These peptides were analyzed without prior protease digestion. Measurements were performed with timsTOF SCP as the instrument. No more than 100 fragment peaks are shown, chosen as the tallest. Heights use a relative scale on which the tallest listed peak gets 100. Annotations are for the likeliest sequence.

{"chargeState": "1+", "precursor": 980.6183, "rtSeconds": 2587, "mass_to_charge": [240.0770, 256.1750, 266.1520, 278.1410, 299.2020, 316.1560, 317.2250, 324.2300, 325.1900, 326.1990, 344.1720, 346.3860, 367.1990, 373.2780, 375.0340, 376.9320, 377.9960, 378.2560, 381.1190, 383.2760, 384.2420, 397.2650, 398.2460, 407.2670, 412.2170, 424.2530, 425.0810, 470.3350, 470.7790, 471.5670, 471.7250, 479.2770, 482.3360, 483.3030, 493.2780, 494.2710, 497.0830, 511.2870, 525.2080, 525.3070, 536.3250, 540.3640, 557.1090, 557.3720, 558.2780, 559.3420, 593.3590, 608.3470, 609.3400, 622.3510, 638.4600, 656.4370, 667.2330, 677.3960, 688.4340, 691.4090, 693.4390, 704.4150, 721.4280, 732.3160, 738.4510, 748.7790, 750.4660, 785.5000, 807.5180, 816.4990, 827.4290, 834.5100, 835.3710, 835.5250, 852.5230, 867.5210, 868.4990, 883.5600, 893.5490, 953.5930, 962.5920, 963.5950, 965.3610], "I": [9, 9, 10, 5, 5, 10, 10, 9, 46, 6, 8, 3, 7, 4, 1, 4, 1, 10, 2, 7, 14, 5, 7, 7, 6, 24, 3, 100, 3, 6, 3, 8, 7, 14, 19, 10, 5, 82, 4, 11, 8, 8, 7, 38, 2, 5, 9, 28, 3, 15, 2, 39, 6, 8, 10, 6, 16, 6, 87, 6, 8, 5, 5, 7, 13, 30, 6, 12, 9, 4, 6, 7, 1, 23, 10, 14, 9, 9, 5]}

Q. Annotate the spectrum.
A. 373.28 [y3] | 470.34 [y4] | 557.37 [y5] | 656.44 [y6] | 883.56 [y8] | 325.19 [b3] | 424.25 [b4] | 511.29 [b5] | 608.35 [b6] | 721.43 [b7] | 834.51 [b8] | 493.28 [b5-H2O] | 494.27 [b5-NH3] | 704.42 [b7-NH3] | 816.50 [b8-H2O] | 693.44 [a7] | 962.59 [parent-H2O] | 963.60 [parent-NH3] | 324.23 [PLI internal] | 412.22 [QVSP internal] | 326.20 [b3 M+1] | 609.34 [b6 M+1] | 835.53 [b8 M+1]

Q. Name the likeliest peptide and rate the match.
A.
1. PVQVSPLIK 0.99

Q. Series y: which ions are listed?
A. y3, y4, y5, y6 and y8.

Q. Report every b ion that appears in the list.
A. b3, b4, b5, b6, b7 and b8.